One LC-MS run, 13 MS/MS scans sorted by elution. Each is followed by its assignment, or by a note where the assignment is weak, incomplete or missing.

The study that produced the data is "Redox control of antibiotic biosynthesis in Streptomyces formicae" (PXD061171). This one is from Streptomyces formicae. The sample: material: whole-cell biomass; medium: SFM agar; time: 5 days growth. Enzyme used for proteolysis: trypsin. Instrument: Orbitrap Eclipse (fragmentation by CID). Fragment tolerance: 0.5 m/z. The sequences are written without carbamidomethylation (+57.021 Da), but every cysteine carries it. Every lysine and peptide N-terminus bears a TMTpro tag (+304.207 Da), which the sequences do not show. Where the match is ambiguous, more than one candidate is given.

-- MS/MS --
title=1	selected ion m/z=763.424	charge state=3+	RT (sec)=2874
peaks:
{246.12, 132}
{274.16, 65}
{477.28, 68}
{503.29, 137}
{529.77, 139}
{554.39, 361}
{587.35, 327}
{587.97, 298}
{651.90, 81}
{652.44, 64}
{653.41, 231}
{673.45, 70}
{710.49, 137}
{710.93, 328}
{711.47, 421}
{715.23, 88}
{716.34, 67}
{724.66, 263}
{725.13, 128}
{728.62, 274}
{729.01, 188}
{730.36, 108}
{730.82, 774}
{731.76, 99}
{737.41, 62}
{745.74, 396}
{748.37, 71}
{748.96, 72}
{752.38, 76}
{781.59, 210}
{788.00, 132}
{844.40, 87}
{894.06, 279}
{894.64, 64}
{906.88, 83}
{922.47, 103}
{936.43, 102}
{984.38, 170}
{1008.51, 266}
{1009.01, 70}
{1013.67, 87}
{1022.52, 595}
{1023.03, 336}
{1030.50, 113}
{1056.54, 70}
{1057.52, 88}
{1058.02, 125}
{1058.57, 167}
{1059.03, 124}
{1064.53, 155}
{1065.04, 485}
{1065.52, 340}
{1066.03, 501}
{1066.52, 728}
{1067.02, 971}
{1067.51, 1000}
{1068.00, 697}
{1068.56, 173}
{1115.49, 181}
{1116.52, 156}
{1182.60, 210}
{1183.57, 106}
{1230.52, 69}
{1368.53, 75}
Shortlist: no peptide assigned
Precursor neutral mass: 2287.250 Da

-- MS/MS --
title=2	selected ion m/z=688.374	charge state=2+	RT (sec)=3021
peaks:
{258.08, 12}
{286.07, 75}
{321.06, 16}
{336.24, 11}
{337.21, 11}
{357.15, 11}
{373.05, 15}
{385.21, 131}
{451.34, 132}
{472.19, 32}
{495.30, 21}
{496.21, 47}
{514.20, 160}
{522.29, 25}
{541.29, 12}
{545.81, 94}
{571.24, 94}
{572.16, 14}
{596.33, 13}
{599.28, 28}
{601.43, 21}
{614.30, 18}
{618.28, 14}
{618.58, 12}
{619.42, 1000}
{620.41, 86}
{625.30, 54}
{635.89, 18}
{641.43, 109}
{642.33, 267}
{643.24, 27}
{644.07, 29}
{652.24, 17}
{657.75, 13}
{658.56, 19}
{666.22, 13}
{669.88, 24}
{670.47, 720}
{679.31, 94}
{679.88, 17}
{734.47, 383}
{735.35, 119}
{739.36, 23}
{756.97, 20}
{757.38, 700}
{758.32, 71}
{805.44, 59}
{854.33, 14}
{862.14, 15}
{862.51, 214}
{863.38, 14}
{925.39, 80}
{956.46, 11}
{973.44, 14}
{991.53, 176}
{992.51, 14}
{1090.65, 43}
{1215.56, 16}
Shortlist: unknown
Precursor neutral mass: 1374.733 Da

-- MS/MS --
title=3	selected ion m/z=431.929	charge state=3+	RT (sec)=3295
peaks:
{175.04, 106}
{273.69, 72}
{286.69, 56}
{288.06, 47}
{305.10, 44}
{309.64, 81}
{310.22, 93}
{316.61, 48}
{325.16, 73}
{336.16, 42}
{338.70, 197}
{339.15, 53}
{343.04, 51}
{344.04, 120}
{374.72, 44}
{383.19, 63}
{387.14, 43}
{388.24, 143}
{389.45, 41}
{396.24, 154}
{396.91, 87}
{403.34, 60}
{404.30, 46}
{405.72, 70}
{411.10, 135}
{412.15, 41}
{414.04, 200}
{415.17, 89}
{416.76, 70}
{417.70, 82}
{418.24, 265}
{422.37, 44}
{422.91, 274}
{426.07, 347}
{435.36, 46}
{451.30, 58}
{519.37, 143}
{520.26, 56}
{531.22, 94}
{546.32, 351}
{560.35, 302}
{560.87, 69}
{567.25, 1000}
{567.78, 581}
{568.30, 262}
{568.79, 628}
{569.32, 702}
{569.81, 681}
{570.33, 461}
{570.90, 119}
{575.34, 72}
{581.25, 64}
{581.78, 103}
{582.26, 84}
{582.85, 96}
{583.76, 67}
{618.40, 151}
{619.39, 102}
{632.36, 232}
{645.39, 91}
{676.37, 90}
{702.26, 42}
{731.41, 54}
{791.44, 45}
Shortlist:
* LQVGFNRR, 75%
Precursor neutral mass: 1292.765 Da
Explained peaks:
m/z 546.32: b2
m/z 426.07: parent-H2O^3
m/z 560.35: b7^2
m/z 418.24: b1
m/z 175.04: y1
m/z 645.39: b3
m/z 325.16: y5^2
m/z 374.72: y6^2
m/z 702.26: b4

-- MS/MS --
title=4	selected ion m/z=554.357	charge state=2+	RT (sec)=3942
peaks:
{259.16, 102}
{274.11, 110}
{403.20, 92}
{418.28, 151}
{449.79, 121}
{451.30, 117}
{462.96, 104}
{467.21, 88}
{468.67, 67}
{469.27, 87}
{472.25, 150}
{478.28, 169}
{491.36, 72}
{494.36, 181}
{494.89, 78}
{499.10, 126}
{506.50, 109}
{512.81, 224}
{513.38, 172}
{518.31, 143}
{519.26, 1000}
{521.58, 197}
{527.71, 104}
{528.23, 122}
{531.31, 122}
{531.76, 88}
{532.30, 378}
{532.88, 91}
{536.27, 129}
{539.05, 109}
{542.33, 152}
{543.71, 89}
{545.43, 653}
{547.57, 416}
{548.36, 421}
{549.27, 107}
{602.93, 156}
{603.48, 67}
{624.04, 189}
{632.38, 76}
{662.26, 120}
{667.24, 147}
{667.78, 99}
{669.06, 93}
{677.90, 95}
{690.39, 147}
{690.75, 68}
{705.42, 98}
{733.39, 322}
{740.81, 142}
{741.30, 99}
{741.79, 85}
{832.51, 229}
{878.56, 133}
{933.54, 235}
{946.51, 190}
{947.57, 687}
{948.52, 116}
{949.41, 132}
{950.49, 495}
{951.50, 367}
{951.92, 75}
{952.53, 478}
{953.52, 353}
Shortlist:
* LLTTVTR, 80%
Precursor neutral mass: 1106.699 Da
Explained peaks:
m/z 545.43: parent-H2O^2
m/z 733.39: b4
m/z 933.54: b6
m/z 832.51: b5
m/z 513.38: b2-H2O
m/z 418.28: b1
m/z 690.39: y6
m/z 531.31: b2
m/z 632.38: b3

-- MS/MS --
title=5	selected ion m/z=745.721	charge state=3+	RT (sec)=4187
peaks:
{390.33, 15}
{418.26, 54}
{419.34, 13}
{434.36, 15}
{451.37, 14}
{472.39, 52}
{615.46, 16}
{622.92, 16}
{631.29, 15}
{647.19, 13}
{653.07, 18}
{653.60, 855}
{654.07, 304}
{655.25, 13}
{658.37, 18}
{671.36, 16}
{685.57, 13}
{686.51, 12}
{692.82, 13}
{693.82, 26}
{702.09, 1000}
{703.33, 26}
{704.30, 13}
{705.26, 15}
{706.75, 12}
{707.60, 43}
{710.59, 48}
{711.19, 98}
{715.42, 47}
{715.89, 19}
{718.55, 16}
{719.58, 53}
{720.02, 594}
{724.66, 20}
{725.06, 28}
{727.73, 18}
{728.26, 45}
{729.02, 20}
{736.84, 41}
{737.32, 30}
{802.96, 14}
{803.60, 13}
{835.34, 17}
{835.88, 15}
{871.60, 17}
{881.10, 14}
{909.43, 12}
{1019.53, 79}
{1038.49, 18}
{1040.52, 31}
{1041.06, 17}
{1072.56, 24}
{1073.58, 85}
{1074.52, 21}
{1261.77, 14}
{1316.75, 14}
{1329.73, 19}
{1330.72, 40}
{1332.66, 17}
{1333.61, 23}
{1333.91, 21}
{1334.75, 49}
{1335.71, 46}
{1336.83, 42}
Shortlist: no reliable match
Precursor neutral mass: 2234.141 Da

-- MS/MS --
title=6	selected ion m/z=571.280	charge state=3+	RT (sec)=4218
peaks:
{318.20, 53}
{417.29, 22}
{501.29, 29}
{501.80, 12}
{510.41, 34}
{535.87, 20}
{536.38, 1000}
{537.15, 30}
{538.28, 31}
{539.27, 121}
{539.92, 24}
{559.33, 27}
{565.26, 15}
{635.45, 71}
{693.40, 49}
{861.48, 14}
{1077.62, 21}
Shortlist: no confident match
Precursor neutral mass: 1710.818 Da

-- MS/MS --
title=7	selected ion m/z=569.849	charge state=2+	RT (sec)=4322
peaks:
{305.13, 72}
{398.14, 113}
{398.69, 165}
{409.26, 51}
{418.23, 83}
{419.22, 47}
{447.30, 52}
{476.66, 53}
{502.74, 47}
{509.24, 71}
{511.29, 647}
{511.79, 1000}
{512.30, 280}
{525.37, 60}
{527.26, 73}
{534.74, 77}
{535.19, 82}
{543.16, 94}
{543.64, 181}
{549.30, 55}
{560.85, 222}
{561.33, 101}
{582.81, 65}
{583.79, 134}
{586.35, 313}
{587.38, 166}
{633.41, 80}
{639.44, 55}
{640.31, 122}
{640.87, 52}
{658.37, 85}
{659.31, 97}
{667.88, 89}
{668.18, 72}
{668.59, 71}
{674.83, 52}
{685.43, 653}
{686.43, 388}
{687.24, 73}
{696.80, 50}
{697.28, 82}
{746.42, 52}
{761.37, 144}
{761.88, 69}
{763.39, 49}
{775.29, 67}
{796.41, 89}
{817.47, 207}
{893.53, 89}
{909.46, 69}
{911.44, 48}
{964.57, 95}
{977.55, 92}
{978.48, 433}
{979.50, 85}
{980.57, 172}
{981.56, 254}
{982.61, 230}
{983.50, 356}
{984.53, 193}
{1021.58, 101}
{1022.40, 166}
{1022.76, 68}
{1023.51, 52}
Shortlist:
* AALSVFAR, 80%
Precursor neutral mass: 1137.683 Da
Explained peaks:
m/z 560.85: parent-H2O^2
m/z 964.57: b7
m/z 893.53: b6
m/z 447.30: b2
m/z 763.39: y7

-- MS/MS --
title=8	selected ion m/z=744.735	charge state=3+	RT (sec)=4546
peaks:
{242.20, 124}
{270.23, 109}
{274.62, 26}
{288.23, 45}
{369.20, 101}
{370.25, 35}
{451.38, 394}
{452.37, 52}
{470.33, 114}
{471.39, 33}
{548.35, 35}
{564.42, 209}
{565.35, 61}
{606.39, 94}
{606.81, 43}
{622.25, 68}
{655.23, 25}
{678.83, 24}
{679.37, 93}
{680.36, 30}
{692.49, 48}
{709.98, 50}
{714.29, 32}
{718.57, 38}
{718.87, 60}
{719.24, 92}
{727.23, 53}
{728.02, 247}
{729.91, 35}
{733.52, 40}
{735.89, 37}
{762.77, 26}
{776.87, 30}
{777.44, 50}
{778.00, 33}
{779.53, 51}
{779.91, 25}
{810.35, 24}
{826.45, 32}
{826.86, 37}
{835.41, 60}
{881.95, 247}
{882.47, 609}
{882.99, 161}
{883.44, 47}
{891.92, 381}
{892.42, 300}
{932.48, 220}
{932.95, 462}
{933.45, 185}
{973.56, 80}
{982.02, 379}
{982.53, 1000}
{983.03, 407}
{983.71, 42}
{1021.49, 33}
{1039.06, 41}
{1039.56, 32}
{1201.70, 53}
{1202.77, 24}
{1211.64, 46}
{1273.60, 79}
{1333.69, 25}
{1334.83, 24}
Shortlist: unknown
Precursor neutral mass: 2231.183 Da

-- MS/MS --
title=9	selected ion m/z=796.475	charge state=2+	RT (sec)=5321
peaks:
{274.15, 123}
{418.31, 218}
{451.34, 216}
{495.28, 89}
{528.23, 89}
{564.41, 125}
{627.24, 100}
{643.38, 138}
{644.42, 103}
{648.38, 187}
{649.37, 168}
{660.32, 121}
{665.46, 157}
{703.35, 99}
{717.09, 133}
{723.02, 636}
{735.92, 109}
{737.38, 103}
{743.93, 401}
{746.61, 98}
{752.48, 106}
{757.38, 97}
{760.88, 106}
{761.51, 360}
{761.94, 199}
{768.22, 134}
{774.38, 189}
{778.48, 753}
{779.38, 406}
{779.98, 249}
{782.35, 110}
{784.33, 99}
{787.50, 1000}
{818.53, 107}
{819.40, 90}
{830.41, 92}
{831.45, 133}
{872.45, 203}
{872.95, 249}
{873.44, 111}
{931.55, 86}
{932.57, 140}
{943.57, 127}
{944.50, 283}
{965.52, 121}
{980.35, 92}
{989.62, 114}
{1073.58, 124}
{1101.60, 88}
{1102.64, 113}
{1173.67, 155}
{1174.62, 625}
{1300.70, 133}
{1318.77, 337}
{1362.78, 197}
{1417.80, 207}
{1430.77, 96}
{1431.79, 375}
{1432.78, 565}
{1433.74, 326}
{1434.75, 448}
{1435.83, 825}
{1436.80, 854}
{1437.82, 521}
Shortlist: unassigned
Precursor neutral mass: 1590.935 Da

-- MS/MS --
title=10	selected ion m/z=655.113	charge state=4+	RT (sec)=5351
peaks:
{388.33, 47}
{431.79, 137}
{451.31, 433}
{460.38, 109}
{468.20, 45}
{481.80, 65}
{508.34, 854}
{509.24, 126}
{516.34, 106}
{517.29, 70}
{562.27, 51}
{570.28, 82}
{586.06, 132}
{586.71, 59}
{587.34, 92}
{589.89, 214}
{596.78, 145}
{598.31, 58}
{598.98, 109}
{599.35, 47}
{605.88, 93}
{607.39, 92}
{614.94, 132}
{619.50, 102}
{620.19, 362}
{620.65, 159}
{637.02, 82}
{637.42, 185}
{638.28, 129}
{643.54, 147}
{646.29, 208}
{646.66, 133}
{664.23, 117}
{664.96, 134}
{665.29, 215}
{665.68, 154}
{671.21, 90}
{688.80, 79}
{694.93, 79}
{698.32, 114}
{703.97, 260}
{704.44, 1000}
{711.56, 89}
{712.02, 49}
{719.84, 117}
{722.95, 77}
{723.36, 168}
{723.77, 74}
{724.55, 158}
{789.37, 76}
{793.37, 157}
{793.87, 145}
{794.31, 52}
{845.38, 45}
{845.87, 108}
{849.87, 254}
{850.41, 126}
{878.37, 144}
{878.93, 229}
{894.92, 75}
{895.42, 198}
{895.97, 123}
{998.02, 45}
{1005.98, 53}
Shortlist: no confident match
Precursor neutral mass: 2616.423 Da

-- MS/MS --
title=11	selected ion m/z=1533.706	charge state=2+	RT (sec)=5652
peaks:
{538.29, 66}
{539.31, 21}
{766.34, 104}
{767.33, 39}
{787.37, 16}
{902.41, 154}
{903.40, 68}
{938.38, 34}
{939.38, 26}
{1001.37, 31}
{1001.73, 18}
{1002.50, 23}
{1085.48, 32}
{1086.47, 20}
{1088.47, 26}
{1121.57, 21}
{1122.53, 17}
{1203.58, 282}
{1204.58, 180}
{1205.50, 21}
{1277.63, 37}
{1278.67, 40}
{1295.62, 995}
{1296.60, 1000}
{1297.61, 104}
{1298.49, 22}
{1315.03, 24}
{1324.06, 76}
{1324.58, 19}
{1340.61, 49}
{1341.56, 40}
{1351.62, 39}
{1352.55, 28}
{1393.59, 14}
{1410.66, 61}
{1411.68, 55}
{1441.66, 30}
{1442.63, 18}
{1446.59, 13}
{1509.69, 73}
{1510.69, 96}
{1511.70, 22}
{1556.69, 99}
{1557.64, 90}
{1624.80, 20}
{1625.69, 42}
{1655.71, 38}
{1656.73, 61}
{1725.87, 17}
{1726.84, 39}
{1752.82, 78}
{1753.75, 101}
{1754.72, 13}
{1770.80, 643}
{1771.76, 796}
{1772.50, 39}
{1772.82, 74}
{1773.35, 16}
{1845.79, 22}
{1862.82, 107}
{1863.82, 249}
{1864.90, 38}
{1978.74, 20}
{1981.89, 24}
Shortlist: no confident match
Precursor neutral mass: 3065.397 Da

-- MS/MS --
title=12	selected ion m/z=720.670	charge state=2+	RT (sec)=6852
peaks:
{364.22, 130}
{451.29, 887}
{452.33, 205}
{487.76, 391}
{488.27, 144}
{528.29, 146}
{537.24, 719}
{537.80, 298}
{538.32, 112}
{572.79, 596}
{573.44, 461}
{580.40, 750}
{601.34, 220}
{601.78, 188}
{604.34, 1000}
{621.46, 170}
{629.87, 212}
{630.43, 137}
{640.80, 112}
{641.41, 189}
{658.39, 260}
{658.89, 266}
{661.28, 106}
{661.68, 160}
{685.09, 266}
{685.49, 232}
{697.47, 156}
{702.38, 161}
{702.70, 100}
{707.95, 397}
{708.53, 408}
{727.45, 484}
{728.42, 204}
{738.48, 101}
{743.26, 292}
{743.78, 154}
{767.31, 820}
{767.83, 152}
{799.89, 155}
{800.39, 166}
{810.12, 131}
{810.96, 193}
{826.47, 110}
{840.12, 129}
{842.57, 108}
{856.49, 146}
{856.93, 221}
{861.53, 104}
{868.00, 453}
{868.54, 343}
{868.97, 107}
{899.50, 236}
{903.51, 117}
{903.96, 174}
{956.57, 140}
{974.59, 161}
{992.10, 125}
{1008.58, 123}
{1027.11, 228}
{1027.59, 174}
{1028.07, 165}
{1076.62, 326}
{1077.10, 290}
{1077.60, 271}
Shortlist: no peptide assigned
Precursor neutral mass: 1439.325 Da

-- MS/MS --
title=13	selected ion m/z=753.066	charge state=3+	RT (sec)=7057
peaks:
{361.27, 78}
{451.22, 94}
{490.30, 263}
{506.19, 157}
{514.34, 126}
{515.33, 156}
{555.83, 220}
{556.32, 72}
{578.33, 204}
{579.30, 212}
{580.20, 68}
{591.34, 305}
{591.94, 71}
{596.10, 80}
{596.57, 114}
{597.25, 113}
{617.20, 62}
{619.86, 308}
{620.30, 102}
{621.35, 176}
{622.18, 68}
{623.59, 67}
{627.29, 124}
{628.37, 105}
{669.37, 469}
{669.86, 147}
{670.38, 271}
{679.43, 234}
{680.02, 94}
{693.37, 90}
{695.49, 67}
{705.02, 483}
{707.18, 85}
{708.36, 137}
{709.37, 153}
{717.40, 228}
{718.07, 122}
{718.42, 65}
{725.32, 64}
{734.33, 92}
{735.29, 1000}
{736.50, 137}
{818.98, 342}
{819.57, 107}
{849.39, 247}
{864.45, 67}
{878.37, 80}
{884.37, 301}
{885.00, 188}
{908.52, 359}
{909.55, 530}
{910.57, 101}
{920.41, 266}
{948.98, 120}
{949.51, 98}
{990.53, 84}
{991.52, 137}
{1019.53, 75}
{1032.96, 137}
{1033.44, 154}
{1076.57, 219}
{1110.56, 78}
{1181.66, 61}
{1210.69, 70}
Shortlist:
* PLYDAFVAGVADLMESVR, 90%
PTMs: only the fixed ones
Formula: C96[13C]7H162N22[15N]2O30S
Theoretical neutral mass: 2256.1785 Da
Cleavages seen: 11 of 17
Precursor neutral mass: 2256.176 Da
Explained peaks:
m/z 705.02: b11^2
m/z 669.37: b10^2
m/z 818.98: b13^2
m/z 619.86: b9^2
m/z 591.34: b8^2
m/z 884.37: b14^2
m/z 920.41: y8
m/z 490.30: y4
m/z 849.39: y7
m/z 717.40: y6-NH3
m/z 1076.57: y10
m/z 621.35: y5
m/z 515.33: b2
m/z 948.98: b15^2
m/z 734.33: y6
m/z 361.27: y3
m/z 1110.56: b7
m/z 1019.53: y9
m/z 622.18: y5 iso1
m/z 864.45: b5
m/z 1181.66: b8